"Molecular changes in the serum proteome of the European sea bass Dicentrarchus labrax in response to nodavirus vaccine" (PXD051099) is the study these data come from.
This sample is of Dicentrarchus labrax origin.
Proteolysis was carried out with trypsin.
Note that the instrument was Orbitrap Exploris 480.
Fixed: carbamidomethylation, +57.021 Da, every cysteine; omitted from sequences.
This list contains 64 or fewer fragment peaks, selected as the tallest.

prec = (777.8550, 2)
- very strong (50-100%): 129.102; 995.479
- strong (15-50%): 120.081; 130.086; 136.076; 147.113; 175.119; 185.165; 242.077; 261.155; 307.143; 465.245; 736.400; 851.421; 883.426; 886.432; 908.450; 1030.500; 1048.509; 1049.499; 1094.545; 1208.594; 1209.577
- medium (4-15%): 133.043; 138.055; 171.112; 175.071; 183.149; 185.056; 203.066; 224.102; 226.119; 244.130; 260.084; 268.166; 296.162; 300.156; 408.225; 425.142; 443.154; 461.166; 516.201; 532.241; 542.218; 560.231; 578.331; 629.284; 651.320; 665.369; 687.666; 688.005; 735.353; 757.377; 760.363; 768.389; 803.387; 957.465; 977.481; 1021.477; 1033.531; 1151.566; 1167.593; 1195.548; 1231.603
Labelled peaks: y1 +K = 147.113, y2 +N = 261.155, y3 +F = 408.225, y4 +G = 465.245, y5 +I = 578.331, y6 +S = 665.369, y7 +A = 736.400, y8 +D = 851.421, y9 +G = 908.450, y10 +S = 995.479, y11 +V = 1094.545, y12 +G = 1151.566, y13 +G = 1208.594, b2 +DS = 203.066, b3 +G = 260.084, b6 +SGG = 461.166, b7 +V = 560.231, y1-H2O = 129.102, y1-NH3 = 130.086, y2-NH3 = 244.130, y10-H2O = 977.481, b2-H2O = 185.056, b3-H2O = 242.077, b6-H2O = 443.154, b7-H2O = 542.218, a2 = 175.071, int IG = 171.112, F immonium = 120.081
Peptide candidates:
1. DSGSGGVSGDASIGFNK, secure, 99%
PTMs: none; Elemental formula: C63H99N19O27; Explained intensity: 58%; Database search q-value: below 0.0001; Protein match: Complement component C9 (A0A8C4F532); Position in protein: 310-326; Observed mass: 1553.695 Da